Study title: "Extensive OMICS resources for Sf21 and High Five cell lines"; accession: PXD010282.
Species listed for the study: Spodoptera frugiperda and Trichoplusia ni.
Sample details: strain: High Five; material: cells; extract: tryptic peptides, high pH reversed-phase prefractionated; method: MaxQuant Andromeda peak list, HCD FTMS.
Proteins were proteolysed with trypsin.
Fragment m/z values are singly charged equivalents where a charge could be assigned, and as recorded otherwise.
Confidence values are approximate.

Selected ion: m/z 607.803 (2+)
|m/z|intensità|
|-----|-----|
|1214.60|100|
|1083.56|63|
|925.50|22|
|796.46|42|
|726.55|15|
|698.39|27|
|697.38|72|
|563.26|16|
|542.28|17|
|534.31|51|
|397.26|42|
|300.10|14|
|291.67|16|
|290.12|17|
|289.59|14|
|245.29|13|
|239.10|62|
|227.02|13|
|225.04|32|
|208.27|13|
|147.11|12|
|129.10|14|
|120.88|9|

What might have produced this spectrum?
MGTEVYHHLK
Confidence: 99%
Could also be: none in contention

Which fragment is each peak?
1214.60 = p; 697.38 = y5; 1083.56 = y9; 534.31 = y4; 397.26 = y3; 796.46 = y6; 925.50 = y7; 542.28 = y9++; 290.12 = b3; 129.10 = y1-H2O; 147.11 = y1

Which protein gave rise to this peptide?
Enolase (LOC113499004, A0A7E5W4D4, Trichoplusia ni), residues 184 to 193; number of other genes with the same peptide: 1.

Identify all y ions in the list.
y1, y3, y4, y5, y6, y7 and y9.

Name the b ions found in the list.
b3.

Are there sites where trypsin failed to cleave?
No site was missed.